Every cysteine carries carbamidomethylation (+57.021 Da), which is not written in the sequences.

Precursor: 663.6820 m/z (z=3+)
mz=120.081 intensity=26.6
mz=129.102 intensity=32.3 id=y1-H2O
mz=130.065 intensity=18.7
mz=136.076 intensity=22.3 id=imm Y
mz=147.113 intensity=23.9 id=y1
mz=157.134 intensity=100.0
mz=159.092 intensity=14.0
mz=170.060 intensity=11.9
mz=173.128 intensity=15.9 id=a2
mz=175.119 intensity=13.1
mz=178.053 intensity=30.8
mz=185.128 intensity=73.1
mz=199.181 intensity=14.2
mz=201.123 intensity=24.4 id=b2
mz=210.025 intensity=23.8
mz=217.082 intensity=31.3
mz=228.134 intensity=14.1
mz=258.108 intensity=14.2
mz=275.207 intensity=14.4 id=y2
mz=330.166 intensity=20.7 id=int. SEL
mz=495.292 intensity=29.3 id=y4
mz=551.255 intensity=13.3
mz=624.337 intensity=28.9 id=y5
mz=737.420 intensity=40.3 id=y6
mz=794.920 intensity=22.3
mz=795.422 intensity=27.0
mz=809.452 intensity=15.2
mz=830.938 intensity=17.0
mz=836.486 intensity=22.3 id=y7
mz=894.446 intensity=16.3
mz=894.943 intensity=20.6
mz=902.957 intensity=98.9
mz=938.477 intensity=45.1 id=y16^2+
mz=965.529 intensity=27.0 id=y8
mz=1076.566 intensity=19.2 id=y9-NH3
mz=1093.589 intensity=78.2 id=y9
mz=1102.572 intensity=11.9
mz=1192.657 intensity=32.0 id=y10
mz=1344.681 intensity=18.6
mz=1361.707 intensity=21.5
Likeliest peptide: LSSELNH(ox)VQEVLEGYKK - moderate

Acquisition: The sample was taken from Homo sapiens. The sample: material: laser-microdissected glomeruli from FFPE kidney allograft biopsy. Digestion was done with trypsin. Instrument = Orbitrap Fusion Lumos.